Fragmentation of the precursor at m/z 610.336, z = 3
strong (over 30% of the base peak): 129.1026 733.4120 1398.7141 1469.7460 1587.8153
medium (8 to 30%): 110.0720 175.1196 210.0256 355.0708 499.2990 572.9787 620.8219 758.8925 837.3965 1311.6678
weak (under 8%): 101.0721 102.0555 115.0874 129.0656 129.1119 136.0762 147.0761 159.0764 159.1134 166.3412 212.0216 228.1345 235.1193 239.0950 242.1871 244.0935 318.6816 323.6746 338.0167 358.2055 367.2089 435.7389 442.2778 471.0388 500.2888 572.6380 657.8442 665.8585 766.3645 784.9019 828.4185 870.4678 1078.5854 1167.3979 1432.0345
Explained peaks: 175.1196 is y1, 442.2778 is y4, 499.2990 is y5, 318.6816 is y6++, 733.4120 is y7, 367.2089 is y7++, 870.4678 is y8, 435.7389 is y8++, 758.8925 is y14++, 1587.8153 is y15, 572.6380 is y16+++, 242.1871 is b2, 665.8585 is b12++, 1078.5854 is b10-H2O, 101.0721 is immonium Q, 102.0555 is immonium E, 110.0720 is immonium H
Interpretation: LKAGEQGFKHPHGPAVR [very strong]
Modifications: none | Formula: C82H129N27O21 | Theoretical neutral mass: 1827.9856 Da | Explained intensity: 40% | Cleavages seen: 9 of 16 | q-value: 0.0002 | Protein match: Uncharacterized protein (ACA1_206740, L8GY78) | Position in protein: 100-116 | Organism: Acanthamoeba castellanii | Observed mass: 1827.986 Da

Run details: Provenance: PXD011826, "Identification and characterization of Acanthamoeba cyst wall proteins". The material is from Acanthamoeba castellanii str. Neff. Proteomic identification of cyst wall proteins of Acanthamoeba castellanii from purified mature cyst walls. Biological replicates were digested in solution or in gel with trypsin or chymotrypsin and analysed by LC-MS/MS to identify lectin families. Conditions of this sample: strain: Neff; material: purified mature cyst walls. Peptides were generated by digestion with trypsin.